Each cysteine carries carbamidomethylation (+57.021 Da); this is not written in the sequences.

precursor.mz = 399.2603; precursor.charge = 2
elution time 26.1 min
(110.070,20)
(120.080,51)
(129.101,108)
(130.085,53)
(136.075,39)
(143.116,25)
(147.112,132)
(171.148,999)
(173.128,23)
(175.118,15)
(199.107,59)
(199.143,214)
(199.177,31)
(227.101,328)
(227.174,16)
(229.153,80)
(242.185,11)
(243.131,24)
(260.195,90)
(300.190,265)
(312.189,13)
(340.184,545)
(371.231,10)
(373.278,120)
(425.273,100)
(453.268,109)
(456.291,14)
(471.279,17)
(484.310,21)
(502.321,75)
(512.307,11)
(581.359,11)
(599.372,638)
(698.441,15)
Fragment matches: a2 = 171.148; y5 = 599.372; internal-PEL = 340.184; internal-PE = 227.101; y5 2+ = 300.190; b2 = 199.143; y1 = 147.112; y3 = 373.278; internal-PELI = 453.268; y1-H2O = 129.101; y2 = 260.195; y4 = 502.321; internal-PE-CO = 199.107; y1-NH3 = 130.085; internal-LI-CO = 199.177; internal-EL = 243.131; y4-H2O = 484.310; internal-LI = 227.174; y6 = 698.441; y5-H2O = 581.359; y2-H2O = 242.185
Likeliest peptide: VVPELIK (prob. 0.99)
Molecular formula: C38H68N8O10
Precursor mass error: +0.3 ppm
Matched intensity: 90%
Bonds covered: 6 of 6
Observed mass: 796.506 Da

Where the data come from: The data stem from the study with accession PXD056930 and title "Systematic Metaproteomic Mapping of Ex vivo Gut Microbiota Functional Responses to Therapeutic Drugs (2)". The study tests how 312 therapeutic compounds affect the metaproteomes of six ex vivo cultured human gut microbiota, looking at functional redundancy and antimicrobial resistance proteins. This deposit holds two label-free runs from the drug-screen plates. The sample: organism: human gut metagenome; material: feces (ex vivo cultured gut microbiota). Protease used: trypsin. Recorded with HCD fragmentation (instrument: Orbitrap Exploris 480).